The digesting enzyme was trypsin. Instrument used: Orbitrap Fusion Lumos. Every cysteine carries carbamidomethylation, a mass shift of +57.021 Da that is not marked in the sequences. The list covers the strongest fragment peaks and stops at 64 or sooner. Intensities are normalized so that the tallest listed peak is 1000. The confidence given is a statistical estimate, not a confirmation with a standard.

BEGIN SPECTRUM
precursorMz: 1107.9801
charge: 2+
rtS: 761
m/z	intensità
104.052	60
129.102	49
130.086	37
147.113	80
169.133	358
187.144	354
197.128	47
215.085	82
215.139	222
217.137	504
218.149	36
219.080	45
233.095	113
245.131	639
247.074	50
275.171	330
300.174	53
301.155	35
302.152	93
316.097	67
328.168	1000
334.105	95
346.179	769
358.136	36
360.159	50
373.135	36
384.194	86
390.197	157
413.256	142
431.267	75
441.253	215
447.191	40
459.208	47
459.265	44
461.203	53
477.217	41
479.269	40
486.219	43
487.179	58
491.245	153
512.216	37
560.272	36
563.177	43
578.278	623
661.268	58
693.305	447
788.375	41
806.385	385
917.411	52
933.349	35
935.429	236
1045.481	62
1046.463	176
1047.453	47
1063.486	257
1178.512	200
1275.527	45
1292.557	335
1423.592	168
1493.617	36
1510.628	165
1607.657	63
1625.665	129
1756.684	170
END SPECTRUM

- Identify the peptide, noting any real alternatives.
    LMTIMDSMNDQELDSTDGAK (99%)

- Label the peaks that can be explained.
  y1+ 147.113, y2+ 218.149, y3+ 275.171, y4+ 390.197, y5+ 491.245, y6+ 578.278, y7+ 693.305, y8+ 806.385, y9+ 935.429, y10+ 1063.486, y11+ 1178.512, y12+ 1292.557, y13+ 1423.592, y14+ 1510.628, y15+ 1625.665, y16+ 1756.684, b2+ 245.131, b3+ 346.179, b4+ 459.265, y1-H2O+ 129.102, y1-NH3+ 130.086, y6-H2O+ 560.272, y8-H2O+ 788.375, y9-H2O+ 917.411, y10-H2O+ 1045.481, y10-NH3+ 1046.463, y12-NH3+ 1275.527, y14-NH3+ 1493.617, y15-H2O+ 1607.657, b3-H2O+ 328.168, b4-H2O+ 441.253, a2+ 217.137, a4+ 431.267, int(TI-CO) 187.144, int(TI-H2O) 197.128, int(MT-H2O) 215.085, int(TI) 215.139, int(SM) 219.080, int(MT) 233.095, int(MD) 247.074, int(MDS-H2O) 316.097, int(MDS) 334.105, int(NDQ) 358.136, int(IMD) 360.159, int(DQE) 373.135, int(IMDS) 447.191, int(TIMD) 461.203, int(MTIM) 477.217, int(DQEL) 486.219, int(NDQE) 487.179, M immonium 104.052

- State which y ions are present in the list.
  y1, y2, y3, y4, y5, y6, y7, y8, y9, y10, y11, y12, y13, y14, y15 and y16.